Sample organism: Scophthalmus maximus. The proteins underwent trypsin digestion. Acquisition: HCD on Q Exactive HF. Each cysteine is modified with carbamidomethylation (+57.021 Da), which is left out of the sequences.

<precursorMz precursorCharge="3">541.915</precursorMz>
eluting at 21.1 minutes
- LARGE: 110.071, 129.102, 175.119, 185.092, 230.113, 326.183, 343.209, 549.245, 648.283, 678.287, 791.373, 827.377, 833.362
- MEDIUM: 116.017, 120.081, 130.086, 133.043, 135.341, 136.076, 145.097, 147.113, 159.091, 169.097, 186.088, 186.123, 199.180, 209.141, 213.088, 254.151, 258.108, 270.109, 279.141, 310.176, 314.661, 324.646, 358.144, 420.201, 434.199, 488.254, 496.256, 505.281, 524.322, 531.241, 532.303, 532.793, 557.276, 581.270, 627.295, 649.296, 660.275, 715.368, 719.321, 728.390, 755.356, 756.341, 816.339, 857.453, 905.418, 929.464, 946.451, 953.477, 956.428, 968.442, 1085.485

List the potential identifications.
KMEVCANLEENMR, firm

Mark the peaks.
678.287 is y5, 175.119 is y1, 549.245 is y4, 648.283 is b5, 791.373 is y6, 833.362 is b7, 719.321 is b6, 488.254 is b4, 420.201 is y3, 133.043 is imm C(cam), 660.275 is y5-H2O, 905.418 is y7, 816.339 is b7-NH3, 946.451 is b8, 324.646 is b5 2+, 186.088 is b3-H2O 2+

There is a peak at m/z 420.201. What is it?
m/z 420.201 represents y3, namely the last 3 residues (NMR), charge 1+.